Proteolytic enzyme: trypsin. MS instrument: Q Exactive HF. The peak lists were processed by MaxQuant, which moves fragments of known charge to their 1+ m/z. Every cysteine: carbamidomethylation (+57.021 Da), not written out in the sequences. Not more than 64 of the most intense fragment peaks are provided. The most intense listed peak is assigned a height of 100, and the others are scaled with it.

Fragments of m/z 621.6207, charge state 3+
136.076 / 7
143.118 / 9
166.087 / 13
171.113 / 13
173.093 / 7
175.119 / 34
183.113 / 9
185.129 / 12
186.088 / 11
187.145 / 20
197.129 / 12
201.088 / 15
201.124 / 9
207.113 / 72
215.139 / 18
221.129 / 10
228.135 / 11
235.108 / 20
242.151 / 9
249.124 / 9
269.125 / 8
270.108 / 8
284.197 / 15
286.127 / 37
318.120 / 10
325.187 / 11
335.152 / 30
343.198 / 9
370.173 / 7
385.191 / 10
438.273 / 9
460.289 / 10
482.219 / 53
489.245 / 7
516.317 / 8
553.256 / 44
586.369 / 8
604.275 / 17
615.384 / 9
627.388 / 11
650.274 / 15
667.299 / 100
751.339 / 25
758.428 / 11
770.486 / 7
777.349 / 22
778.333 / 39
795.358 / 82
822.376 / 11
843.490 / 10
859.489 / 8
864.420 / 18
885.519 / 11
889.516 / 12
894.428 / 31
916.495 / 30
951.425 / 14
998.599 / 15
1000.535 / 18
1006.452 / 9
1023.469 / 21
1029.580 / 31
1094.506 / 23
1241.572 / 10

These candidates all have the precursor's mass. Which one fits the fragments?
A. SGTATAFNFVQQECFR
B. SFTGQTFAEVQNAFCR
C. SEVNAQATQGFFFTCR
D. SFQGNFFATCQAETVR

Answer: B
b and y ions that find a matching peak: 2 for A, 11 for B, 2 for C and 2 for D.

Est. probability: 99%
Assigned peaks:
173.09,int. AE-CO
175.12,y_1
186.09,int. GQ
201.09,int. AE
207.11,a_2
221.13,int. FT-CO
228.14,int. VQ
235.11,b_2
249.12,int. FT
318.12,y_2-NH3
335.15,y_2
482.22,y_3
553.26,y_4
604.28,b_6-H2O
650.27,y_5-NH3
667.30,y_5
751.34,b_7-H2O
778.33,y_6-NH3
795.36,y_6
822.38,b_8-H2O
894.43,y_7
951.43,b_9-H2O
1006.45,y_8-NH3
1023.47,y_8
1094.51,y_9
1241.57,y_10